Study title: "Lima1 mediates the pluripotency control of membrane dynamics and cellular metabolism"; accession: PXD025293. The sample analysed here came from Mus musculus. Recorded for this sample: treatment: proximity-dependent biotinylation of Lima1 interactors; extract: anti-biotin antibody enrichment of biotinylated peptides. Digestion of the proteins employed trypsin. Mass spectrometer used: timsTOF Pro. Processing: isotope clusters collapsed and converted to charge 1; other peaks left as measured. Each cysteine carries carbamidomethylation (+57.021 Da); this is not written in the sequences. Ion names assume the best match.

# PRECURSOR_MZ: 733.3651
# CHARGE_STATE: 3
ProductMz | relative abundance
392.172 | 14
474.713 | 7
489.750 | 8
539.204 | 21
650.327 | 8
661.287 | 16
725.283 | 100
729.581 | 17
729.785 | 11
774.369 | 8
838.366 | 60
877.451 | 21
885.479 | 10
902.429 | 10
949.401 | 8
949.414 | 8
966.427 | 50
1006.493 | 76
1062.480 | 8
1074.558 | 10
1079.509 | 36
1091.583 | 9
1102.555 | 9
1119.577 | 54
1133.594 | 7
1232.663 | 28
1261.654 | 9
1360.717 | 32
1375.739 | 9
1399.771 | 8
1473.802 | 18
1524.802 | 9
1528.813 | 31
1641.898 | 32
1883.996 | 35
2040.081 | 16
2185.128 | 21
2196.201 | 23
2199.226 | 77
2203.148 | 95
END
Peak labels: {"392.172": "y3 +GCR", "539.204": "y4 +M[+15.9949]", "725.283": "y5 +W", "838.366": "y6 +L", "966.427": "y7 +Q", "1079.509": "y8 +L", "650.327": "b7", "877.451": "b9 +LN", "1006.493": "b10 +E", "1119.577": "b11 +L", "1232.663": "b12 +L", "1360.717": "b13 +Q", "1473.802": "b14 +L", "661.287": "y5-CH4SO", "774.369": "y6-CH4SO", "902.429": "y7-CH4SO", "949.401": "y7-NH3", "1062.480": "y8-NH3", "1102.555": "b11-NH3", "1091.583": "a11"}
Matches:
  VPHATGSLNELLQLWM[+15.9949]GCR: high
Mods: oxidation on M16 | Chemical formula: C95H152N28O28S2 | Theoretical neutral mass: 2197.0772 Da | Protein match: Integrator complex subunit 5 (Ints5, Q8CHT3)